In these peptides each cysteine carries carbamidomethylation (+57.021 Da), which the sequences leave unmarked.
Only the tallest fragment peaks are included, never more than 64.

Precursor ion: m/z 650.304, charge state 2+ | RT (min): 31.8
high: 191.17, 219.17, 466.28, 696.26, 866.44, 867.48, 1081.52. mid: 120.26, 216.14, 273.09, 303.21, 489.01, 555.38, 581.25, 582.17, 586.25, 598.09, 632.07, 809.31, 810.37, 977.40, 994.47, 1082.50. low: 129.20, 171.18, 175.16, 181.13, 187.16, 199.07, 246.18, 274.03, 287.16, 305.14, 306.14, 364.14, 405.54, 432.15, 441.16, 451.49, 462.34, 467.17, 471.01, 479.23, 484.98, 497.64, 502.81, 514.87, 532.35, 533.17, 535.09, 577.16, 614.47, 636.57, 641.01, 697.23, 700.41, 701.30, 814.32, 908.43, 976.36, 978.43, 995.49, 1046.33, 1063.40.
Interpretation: AFSQGLDDYGAR
Chance of being right: 0.99
Competing matches: -
Formula: C56H82N16O20 | Theoretical neutral mass: 1298.5891 Da | Cleavages seen: 10 of 11 | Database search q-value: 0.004 | Neutral mass: 1298.593 Da | Peptide ends: one end was not made by the enzyme
Fragment ions: 866.44 y8 | 191.17 a2 | 1081.52 y10 | 466.28 y4 | 219.17 b2 | 696.26 y6 | 867.48 y8 13C | 809.31 y7 | 1082.50 y10 13C | 581.25 y5 | 994.47 y9 | 977.40 y9-NH3 | 810.37 y7 13C | 586.25 b6-H2O | 120.26 F immonium | 582.17 y5 13C | 303.21 y3 | 701.30 b7-H2O | 467.17 y4 13C | 532.35 y10-H2O^2 | 246.18 y2 | 1063.40 y10-H2O | 175.16 y1 | 995.49 y9 13C | 306.14 b3 | 697.23 y6 13C | 978.43 y9-NH3 13C

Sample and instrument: Taxon: Sus scrofa domesticus. The sample: strain: Duroc; material: seminal plasma extracellular vesicles; method: nano-LC C18, Orbitrap Fusion Lumos, positive mode, data-dependent acquisition. Proteins were digested with trypsin. Ion dissociation was performed by HCD. Fragment m/z values are accurate only to about 0.5.